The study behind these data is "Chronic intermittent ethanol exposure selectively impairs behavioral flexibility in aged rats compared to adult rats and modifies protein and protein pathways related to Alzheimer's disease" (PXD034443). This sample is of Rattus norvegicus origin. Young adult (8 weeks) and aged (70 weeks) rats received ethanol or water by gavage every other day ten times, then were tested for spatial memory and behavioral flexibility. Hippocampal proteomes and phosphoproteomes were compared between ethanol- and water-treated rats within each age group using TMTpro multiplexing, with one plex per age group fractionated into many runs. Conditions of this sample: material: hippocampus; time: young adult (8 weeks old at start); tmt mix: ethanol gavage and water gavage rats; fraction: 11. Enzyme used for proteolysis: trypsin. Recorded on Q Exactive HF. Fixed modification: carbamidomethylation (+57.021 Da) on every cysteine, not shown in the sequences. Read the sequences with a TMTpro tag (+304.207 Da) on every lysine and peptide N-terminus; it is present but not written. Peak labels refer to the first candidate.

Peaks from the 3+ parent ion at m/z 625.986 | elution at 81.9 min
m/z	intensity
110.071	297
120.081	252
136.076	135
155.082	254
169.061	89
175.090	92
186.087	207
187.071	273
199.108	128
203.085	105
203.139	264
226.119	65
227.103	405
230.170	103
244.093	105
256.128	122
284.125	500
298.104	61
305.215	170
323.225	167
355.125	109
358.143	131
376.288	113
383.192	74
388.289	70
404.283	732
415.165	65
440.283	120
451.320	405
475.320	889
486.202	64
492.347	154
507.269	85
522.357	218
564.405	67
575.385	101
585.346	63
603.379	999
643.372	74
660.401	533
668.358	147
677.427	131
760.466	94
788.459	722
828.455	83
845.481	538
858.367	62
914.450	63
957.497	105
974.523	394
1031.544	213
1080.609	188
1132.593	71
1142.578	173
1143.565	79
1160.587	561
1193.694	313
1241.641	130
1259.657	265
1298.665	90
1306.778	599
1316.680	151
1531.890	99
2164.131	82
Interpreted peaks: 203.139 y2 +AL | 404.283 b1 +V | 475.320 b2 +A | 603.379 b3 +Q | 660.401 b4 +G | 788.459 b5 +Q | 845.481 b6 +G | 974.523 b7 +E | 1031.544 b8 +G | 1160.587 b9 +E | 1259.657 b10 +V | 1316.680 b11 +G | 643.372 b4-NH3 | 828.455 b6-NH3 | 957.497 b7-NH3 | 1142.578 b9-H2O | 1143.565 b9-NH3 | 1241.641 b10-H2O | 1298.665 b11-H2O | 376.288 a1 | 575.385 a3 | 760.466 a5 | 1132.593 a9 | 155.082 internal-GP | 169.061 internal-GE-H2O | 175.090 internal-MA-CO | 186.087 internal-QG | 187.071 internal-GE | 199.108 internal-PE-CO | 203.085 internal-MA | 227.103 internal-PE | 244.093 internal-GEG | 284.125 internal-GPE | 358.143 internal-PEM | 383.192 internal-EVGP | 415.165 internal-GPEM | 305.215 whole tag
ID: VAQGQGEGEVGPEMAL
Assignment confidence: 99%
Modifications: only the fixed ones; Chemical formula: C73[13C]7H131N19[15N]2O28S; Calculated mass: 1874.9369 Da; Bonds covered: 12 of 15; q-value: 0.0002; From protein: NADH dehydrogenase [ubiquinone] 1 beta subcomplex subunit 7 (Ndufb7, D3ZLT1); Position in protein: 122-137